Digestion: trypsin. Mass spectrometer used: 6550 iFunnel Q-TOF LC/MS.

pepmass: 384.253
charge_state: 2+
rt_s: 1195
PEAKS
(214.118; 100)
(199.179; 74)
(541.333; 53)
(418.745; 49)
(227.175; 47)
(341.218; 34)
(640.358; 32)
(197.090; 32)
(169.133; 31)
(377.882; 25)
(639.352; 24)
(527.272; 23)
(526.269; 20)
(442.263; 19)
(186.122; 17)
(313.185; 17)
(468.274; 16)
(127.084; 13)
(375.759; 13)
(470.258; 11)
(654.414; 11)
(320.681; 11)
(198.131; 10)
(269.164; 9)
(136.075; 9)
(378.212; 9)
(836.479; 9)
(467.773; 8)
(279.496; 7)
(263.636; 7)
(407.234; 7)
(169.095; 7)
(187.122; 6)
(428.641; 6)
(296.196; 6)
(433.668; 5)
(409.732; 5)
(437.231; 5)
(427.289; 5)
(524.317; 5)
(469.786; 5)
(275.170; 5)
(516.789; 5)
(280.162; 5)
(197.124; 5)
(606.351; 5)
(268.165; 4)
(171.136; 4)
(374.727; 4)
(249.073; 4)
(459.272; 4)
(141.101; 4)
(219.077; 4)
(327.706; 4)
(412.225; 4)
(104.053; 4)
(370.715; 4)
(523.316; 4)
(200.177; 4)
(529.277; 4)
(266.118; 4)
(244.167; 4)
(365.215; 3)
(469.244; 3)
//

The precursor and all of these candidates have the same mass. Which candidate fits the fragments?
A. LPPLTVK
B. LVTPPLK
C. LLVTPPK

Best fit: C
b and y ions matched in the spectrum: 1 for A, 1 for B and 7 for C.

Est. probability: 0.99
What each peak is:
244.167  y2
341.218  y3
442.263  y4
541.333  y5
654.414  y6
227.175  b2
427.289  b4
523.316  y5-H2O
524.317  y5-NH3
199.179  a2
Likely interfering peptide: VNVPVIGGHAGK/3 at m/z 383.22, with b2 214.118, y3 275.170, b3 313.185, y6 526.269, y7 639.352